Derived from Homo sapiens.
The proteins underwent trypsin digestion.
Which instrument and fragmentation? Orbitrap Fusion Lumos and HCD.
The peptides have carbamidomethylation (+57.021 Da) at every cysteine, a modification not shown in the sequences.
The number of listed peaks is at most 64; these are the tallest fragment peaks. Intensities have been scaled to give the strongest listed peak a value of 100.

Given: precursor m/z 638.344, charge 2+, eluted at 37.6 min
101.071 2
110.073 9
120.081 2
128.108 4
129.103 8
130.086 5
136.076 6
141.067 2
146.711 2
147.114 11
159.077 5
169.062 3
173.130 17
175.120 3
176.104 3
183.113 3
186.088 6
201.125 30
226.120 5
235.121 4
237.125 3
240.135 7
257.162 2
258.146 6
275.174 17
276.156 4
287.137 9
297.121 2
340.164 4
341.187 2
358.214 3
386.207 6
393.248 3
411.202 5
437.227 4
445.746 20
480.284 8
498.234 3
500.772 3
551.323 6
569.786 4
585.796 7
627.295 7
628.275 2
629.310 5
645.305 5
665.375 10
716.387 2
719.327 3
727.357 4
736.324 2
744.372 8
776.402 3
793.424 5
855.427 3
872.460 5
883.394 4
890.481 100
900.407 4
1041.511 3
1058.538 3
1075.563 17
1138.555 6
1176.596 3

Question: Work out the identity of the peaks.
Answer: Imm-Q (101.071); Imm-F (120.081); y1-H2O (129.103); y1-NH3 (130.086); internal TG-H2O (141.067); y1 (147.114); internal TG (159.077); a2 (173.130); b2-H2O (183.113); internal GQ (186.088); b2 (201.125); internal QP (226.120); b3-H2O (240.135); b3 (258.146); internal TGQ (287.137); internal PQN (340.164); a4 (358.214); b4 (386.207); y3 (393.248); internal GQPQ (411.202); y8-NH3^2 (437.227); y8^2 (445.746); y4 (480.284); internal PQNAS (498.234); y9-H2O^2 (500.772); y5 (551.323); internal PQNASF (645.305); y6 (665.375); y7-NH3 (776.402); y7 (793.424); y8-H2O (872.460); y8 (890.481); y10-NH3 (1058.538); y10 (1075.563); y11 (1176.596)

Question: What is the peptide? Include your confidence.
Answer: VTGQPQNASFVK 99%

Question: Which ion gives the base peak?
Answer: The peak at m/z 890.481 is assigned to y8, which represents the last 8 residues (PQNASFVK), charge 1+.

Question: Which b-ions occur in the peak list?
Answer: b2, b3 and b4.